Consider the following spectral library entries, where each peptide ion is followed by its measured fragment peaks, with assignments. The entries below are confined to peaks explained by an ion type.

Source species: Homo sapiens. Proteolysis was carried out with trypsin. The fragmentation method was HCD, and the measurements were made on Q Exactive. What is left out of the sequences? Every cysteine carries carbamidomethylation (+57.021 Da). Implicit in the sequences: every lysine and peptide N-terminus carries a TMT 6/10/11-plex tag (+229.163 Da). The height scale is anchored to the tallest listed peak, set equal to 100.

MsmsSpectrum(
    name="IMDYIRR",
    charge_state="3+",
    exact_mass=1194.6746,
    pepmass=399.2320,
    peak_list=[
    (136.076,67.2,"immonium Y"),
    (157.109,3.4,"y(1)-H2O"),
    (158.092,7.1,"y(1)-NH3"),
    (166.113,4.0,"y(2)(2+)"),
    (175.119,71.3,"y(1)"),
    (222.655,4.1,"y(3)(2+)"),
    (230.170,67.5,"intact tag"),
    (295.674,8.8,"y(4)-NH3(2+)"),
    (304.187,100.0,"y(4)(2+)"),
    (314.194,29.6,"y(2)-NH3"),
    (315.259,26.2,"a(1)"),
    (331.221,6.8,"y(2)"),
    (343.254,44.6,"b(1)"),
    (410.138,3.7,"internal MDY"),
    (427.222,16.0,"y(6)(2+)"),
    (427.277,34.7,"y(3)-NH3"),
    (433.256,3.2,"internal YIR"),
    (444.304,2.5,"y(3)"),
    (474.294,29.6,"b(2)"),
    (589.322,83.5,"b(3)"),
    (590.336,24.2,"y(4)-NH3"),
    (705.365,11.6,"y(5)-NH3"),
    (752.383,6.5,"b(4)"),
    (836.410,12.6,"y(6)-NH3")
]
)
How sure: 99%

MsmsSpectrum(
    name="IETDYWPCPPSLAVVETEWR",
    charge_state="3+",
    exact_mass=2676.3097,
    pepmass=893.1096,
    peak_list=[
    (136.076,22.4,"immonium Y"),
    (159.092,32.0,"immonium W"),
    (175.119,21.4,"y(1)"),
    (230.170,81.9,"intact tag"),
    (315.259,6.9,"a(1)"),
    (343.255,13.8,"b(1)"),
    (361.198,20.0,"y(2)"),
    (369.211,8.6,"internal PSLA"),
    (444.303,11.3,"a(2)"),
    (472.298,18.0,"b(2)"),
    (591.288,7.0,"y(4)"),
    (688.372,100.0,"b(4)"),
    (692.373,23.1,"y(12)(2+)"),
    (720.326,6.2,"y(5)"),
    (819.400,13.5,"y(6)"),
    (823.437,19.9,"a(5)"),
    (851.436,79.8,"b(5)"),
    (918.465,20.8,"y(7)"),
    (989.505,13.8,"y(8)"),
    (1009.521,20.4,"a(6)"),
    (1037.524,23.1,"b(6)"),
    (1189.622,18.8,"y(10)"),
    (1286.673,26.1,"y(11)"),
    (1383.731,40.9,"y(12)"),
    (1640.822,7.1,"y(14)")
]
)
How sure: 99%

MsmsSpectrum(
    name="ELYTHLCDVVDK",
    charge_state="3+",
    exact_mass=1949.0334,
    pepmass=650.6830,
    peak_list=[
    (136.076,17.8,"immonium Y"),
    (223.155,5.5,"internal HL-CO"),
    (230.170,72.7,"intact tag"),
    (251.150,4.8,"internal HL"),
    (276.065,12.1,"internal CD"),
    (359.213,18.7,"b(1)"),
    (375.134,7.3,"internal CDV"),
    (376.276,100.0,"y(1)"),
    (389.149,11.5,"internal LCD"),
    (428.232,14.0,"b(5)-H2O(2+)"),
    (437.237,48.7,"b(5)(2+)"),
    (444.303,7.8,"a(2)"),
    (472.297,32.4,"b(2)"),
    (491.302,40.0,"y(2)"),
    (493.779,13.7,"b(6)(2+)"),
    (573.794,5.7,"b(7)(2+)"),
    (590.371,52.4,"y(3)"),
    (607.365,6.1,"a(3)"),
    (631.307,46.4,"b(8)(2+)"),
    (635.360,48.4,"b(3)"),
    (680.840,5.0,"b(9)(2+)"),
    (689.440,23.4,"y(4)"),
    (708.413,10.3,"a(4)"),
    (718.397,37.3,"b(4)-H2O"),
    (736.408,95.8,"b(4)"),
    (804.465,19.8,"y(5)"),
    (845.472,4.5,"a(5)"),
    (873.467,16.7,"b(5)"),
    (964.496,33.0,"y(6)"),
    (1077.585,9.5,"y(7)")
]
)
How sure: 99%